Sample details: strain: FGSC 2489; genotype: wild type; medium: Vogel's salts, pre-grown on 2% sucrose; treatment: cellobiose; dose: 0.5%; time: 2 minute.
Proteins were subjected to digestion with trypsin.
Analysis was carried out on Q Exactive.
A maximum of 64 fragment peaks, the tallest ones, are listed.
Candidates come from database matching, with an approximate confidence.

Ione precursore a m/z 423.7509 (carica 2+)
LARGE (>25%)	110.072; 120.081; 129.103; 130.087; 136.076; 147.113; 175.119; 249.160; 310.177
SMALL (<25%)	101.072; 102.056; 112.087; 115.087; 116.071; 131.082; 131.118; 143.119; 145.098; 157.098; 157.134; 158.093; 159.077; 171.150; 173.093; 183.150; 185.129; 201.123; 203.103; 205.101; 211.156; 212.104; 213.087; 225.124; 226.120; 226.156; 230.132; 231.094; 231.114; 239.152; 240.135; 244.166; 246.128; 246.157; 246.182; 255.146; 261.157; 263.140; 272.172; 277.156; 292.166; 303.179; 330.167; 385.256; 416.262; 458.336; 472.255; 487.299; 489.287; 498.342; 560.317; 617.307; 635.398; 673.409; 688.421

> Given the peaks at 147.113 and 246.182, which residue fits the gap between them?
It works out to 99.069, which fits valine (V) (residue mass 99.068).

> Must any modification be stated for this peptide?
Nope.

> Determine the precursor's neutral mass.
845.487 Da, where the mass equals 2 times (m/z − 1.00728).

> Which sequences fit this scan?
SATEVLVK (good, 90%)

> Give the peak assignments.
102.056 E immonium; 129.103 y1-H2O+; 130.087 y1-NH3+; 131.082 a2+; 147.113 y1+; 159.077 b2+; 246.182 y2+; 330.167 internal TEV; 458.336 y4+; 688.421 y6+